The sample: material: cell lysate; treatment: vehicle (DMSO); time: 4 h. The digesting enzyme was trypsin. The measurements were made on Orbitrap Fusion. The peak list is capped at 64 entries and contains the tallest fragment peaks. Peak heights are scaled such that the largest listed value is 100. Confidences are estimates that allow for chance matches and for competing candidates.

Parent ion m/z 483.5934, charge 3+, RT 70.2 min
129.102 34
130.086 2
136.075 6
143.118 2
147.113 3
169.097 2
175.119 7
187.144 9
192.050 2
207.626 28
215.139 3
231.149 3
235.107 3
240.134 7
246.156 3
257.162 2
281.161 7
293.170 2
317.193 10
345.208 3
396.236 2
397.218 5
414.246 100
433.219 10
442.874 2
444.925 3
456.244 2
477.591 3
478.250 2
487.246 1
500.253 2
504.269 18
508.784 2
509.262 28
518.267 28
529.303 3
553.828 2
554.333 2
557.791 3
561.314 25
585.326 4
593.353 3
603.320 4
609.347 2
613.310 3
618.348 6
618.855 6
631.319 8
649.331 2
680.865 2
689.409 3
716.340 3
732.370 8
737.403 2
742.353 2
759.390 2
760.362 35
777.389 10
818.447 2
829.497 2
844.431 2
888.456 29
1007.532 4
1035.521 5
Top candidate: [Formyl]-TFRPTEKFPAAR, probability 85%
Calculated monoisotopic mass: 1447.7572 Da; Mass error: +0.8 ppm; Measured neutral mass: 1447.758 Da
Peak identities:
129.102 34 ?
130.086 2 ?
136.075 6 ?
143.118 2 ?
147.113 3 ?
169.097 2 internal PA
175.119 7 y1
187.144 9 ?
192.050 2 ?
207.626 28 y4++
215.139 3 ?
231.149 3 ?
235.107 3 ?
240.134 7 internal PAA
246.156 3 y2
257.162 2 ?
281.161 7 y5++
293.170 2 ?
317.193 10 y3
345.208 3 y6++
396.236 2 y4-H2O
397.218 5 y4-NH3
414.246 100 y4
433.219 10 b3
442.874 2 ?
444.925 3 ?
456.244 2 internal PTEK
477.591 3 precursor-H2O+++
478.250 2 ?
487.246 1 ?
500.253 2 ?
504.269 18 ?
508.784 2 y9++
509.262 28 b8-H2O++
518.267 28 b8++
529.303 3 ?
553.828 2 ?
554.333 2 ?
557.791 3 b9-H2O++
561.314 25 y5
585.326 4 ?
593.353 3 ?
603.320 4 ?
609.347 2 ?
613.310 3 b5-H2O
618.348 6 ?
618.855 6 ?
631.319 8 b5
649.331 2 ?
680.865 2 ?
689.409 3 y6
716.340 3 ?
732.370 8 a6
737.403 2 ?
742.353 2 b6-H2O
759.390 2 ?
760.362 35 b6
777.389 10 ?
818.447 2 y7
829.497 2 ?
844.431 2 ?
888.456 29 b7
1007.532 4 a8
1035.521 5 b8